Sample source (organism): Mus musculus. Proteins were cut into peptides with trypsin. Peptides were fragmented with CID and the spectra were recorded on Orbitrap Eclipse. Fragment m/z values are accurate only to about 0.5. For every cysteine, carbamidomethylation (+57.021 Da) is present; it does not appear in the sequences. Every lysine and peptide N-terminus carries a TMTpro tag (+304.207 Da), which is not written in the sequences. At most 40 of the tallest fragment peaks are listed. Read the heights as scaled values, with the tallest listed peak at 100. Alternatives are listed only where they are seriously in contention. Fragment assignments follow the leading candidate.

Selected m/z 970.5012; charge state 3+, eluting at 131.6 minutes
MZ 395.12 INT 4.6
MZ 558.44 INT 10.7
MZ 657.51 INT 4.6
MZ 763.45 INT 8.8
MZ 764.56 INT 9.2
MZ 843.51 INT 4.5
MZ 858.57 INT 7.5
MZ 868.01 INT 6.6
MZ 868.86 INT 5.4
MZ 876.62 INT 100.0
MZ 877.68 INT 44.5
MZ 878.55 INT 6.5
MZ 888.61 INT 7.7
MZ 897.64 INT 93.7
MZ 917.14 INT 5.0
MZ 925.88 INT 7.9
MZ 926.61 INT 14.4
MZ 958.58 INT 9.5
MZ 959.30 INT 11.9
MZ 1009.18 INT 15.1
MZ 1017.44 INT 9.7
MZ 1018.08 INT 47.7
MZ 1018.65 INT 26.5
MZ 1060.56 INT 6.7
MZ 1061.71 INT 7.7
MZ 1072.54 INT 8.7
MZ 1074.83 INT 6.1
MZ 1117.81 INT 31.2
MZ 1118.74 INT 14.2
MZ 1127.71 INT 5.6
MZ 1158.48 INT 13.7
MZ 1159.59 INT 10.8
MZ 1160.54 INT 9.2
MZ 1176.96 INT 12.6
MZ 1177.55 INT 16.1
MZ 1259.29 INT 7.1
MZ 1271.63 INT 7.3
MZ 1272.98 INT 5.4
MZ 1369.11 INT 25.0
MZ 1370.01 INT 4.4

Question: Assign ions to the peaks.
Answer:
395.12: y3 +GYR
558.44: y4 +Y
657.51: y5 +V
843.51: y6 +W
958.58: y7 +D
1158.48: y9 +SL
1271.63: y10 +L
925.88: y16²⁺
1017.44: y18²⁺ +PS
763.45: b4
1060.56: b7 +LPS
1117.81: b8 +G
1176.96: b19²⁺
858.57: b5-H2O
876.62: b5 or b14²⁺
1118.74: b8 iso1
1159.59: y9 iso1

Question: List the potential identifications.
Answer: SLEELPSGPPPETLSLDWVYGYR
Confidence in the match: 0.99
Alternatives: -

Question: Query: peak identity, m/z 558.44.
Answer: m/z 558.44 is labelled y4, which refers to the last 4 residues (YGYR), charge 1+.